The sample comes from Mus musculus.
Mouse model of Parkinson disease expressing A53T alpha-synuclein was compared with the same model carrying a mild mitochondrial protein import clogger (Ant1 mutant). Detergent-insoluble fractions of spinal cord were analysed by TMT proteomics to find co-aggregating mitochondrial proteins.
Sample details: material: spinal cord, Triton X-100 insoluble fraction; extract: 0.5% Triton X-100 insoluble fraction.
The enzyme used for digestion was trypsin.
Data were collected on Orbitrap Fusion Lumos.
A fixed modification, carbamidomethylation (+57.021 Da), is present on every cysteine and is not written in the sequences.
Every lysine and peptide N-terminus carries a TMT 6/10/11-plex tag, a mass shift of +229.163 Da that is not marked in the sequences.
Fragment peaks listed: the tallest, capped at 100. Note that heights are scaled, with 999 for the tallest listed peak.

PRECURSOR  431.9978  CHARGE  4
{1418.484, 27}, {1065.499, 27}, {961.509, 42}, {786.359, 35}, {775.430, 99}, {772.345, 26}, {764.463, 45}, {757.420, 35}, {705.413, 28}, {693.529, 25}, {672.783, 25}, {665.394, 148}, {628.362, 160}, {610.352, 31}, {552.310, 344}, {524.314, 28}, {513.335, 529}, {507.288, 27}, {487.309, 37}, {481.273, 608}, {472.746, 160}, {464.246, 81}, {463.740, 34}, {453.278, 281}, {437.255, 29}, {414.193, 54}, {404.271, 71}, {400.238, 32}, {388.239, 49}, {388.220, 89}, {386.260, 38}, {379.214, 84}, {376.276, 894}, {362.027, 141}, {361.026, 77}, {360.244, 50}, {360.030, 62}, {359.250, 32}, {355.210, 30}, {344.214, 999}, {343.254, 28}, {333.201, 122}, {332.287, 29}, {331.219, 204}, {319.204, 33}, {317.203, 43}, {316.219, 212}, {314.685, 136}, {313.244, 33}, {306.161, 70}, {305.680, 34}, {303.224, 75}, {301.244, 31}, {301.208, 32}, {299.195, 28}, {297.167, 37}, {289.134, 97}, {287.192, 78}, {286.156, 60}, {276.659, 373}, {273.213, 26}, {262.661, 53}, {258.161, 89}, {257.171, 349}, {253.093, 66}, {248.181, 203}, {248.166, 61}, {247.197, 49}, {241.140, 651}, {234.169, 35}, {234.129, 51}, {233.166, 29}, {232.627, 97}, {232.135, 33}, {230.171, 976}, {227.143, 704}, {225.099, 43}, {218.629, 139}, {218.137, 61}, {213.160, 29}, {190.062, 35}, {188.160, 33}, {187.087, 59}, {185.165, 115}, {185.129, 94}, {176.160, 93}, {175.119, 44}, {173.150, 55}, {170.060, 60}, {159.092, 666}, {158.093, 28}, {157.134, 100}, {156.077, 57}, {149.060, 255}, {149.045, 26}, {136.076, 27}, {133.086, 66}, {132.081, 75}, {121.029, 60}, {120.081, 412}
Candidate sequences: {"NHALVWFDHK": "99%"}
PTMs: only the fixed ones
Calculated monoisotopic mass: 1723.9564 Da
Explained intensity: 69%
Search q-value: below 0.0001
Source protein: Sarcolemmal membrane-associated protein (Slmap, Q3URD3)
Species: Mus musculus
Order taken from the database: none
Annotated peaks:
m/z 120.081: imm F
m/z 157.134: internal AL-CO
m/z 159.092: imm W
m/z 185.129: internal AL
m/z 185.165: internal LV-CO
m/z 213.160: internal LV
m/z 225.099: internal DH-CO
m/z 230.171: intact tag
m/z 232.135: b2-H2O++
m/z 232.627: b2-NH3++
m/z 241.140: b2++
m/z 253.093: internal DH
m/z 257.171: y2++
m/z 258.161: internal VW-CO
m/z 276.659: b3++
m/z 286.156: internal VW
m/z 305.680: y3-H2O++
m/z 314.685: y3++
m/z 316.219: a1
m/z 333.201: b4++
m/z 344.214: b1
m/z 359.250: y1-NH3
m/z 376.276: y1
m/z 379.214: y4-H2O++
m/z 388.220: y4++
m/z 453.278: a2
m/z 464.246: b2-NH3
m/z 472.746: y5-NH3++
m/z 481.273: b2
m/z 513.335: y2
m/z 524.314: a3
m/z 552.310: b3
m/z 610.352: y3-H2O
m/z 628.362: y3
m/z 665.394: b4
m/z 757.420: y4-H2O
m/z 764.463: b5
m/z 775.430: y4
m/z 961.509: y5